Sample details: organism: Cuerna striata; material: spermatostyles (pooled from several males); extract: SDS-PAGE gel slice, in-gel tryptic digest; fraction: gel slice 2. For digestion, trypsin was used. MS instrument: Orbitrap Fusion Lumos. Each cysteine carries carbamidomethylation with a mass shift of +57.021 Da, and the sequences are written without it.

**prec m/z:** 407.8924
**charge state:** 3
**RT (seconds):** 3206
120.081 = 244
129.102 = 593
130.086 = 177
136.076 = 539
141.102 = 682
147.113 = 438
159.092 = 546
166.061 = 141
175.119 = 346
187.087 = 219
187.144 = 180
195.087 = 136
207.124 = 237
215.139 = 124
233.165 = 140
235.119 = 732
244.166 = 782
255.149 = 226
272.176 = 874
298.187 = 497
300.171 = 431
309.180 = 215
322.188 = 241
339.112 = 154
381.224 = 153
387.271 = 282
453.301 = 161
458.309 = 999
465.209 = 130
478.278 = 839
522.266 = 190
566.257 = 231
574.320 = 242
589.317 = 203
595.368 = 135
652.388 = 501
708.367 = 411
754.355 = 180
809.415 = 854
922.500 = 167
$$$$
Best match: IWITTEPHPK
Est. probability: 0.99
Other contenders: nothing close
Modifications: none
Theoretical neutral mass: 1220.6554 Da
Error: +0.0 ppm
Intensity explained: 53%
Bonds covered: 7 of 9
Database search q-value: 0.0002
Precursor neutral mass: 1220.655 Da
Interpreted peaks: y1-H2O (129.102), y1-NH3 (130.086), y1 (147.113), imm. W (159.092), int. IT-CO (187.144), int. PH-CO (207.124), int. IT (215.139), int. PH (235.119), y2 (244.166), a2 (272.176), b2 (300.171), y3 (381.224), int. TEPH (465.209), y4 (478.278), y6 (708.367), y7 (809.415), y8 (922.500)